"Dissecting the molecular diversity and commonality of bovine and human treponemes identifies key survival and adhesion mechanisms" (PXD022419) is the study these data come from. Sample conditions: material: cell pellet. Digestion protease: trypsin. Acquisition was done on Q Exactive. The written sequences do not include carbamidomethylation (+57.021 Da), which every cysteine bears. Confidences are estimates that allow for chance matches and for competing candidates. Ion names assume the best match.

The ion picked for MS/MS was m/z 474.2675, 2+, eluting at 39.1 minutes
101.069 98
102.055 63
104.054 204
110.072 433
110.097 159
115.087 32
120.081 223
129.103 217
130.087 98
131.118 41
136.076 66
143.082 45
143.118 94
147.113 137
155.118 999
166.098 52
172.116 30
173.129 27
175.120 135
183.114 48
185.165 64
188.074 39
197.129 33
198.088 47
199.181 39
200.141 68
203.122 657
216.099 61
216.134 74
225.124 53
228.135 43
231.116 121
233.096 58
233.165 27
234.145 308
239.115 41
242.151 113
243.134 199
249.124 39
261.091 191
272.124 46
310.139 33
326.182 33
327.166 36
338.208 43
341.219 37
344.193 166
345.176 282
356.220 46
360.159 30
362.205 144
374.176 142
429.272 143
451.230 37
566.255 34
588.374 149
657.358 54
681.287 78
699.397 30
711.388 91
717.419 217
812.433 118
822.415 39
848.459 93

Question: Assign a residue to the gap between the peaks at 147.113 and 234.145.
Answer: A residue mass of 87.032, that of serine (S), matches the observed gap of 87.032.

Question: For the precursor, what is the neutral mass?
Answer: It comes to 946.520 Da, via (m/z − 1.00728) × 2.

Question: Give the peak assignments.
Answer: Imm-E 102.055, Imm-M 104.054, y1-H2O 129.103, y1-NH3 130.087, y1 147.113, a2 203.122, y2-H2O 216.134, b2 231.116, y2 234.145, int. ELL-H2O 338.208, y3-H2O 344.193, y3-NH3 345.176, int. ELL 356.220, b3 360.159, y3 362.205, int. MEL 374.176, y5 588.374, y6-H2O 699.397, y6 717.419, y7 848.459

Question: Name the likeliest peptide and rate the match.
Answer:
1) VMELLQSK: 0.99